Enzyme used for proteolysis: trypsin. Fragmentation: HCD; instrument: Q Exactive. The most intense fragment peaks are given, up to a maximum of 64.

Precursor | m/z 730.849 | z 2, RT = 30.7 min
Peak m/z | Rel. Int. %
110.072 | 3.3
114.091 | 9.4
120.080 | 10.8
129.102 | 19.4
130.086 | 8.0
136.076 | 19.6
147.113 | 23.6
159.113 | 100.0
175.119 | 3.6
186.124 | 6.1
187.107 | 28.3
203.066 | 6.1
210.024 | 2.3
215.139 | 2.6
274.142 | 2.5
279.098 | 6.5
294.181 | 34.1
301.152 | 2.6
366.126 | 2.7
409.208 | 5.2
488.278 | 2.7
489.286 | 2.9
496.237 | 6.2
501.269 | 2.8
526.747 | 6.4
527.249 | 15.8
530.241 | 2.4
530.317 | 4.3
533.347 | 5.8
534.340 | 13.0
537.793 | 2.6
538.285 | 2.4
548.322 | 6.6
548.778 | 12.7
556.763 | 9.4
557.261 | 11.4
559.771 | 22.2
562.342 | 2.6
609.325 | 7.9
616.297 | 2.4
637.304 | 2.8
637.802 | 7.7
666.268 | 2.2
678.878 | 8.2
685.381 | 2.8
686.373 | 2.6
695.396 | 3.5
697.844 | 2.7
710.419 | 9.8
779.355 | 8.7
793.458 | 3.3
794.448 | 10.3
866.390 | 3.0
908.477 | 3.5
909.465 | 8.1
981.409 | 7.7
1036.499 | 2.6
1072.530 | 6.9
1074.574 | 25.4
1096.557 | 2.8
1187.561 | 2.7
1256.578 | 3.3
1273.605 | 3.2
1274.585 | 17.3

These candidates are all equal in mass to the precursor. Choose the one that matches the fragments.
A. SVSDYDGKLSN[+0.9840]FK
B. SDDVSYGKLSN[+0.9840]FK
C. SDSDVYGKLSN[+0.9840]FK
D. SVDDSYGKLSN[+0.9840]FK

Option A. Matched ions (b and y): 14 for A, 8 for B, 8 for C and 10 for D.

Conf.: 0.99
Peak identities: 120.080 = immonium F; 129.102 = y_1-H2O; 130.086 = y_1-NH3; 136.076 = immonium Y; 147.113 = y_1; 159.113 = a_2; 186.124 = internal GK; 187.107 = b_2; 203.066 = internal SD; 274.142 = b_3; 279.098 = internal DY; 294.181 = y_2; 301.152 = internal DGK; 366.126 = internal SDY; 409.208 = y_3; 496.237 = y_4; 526.747 = b_10(2+); 609.325 = y_5; 637.802 = y_11(2+); 794.448 = y_7; 909.465 = y_8; 1072.530 = y_9; 1187.561 = y_10; 1256.578 = y_11-H2O; 1274.585 = y_11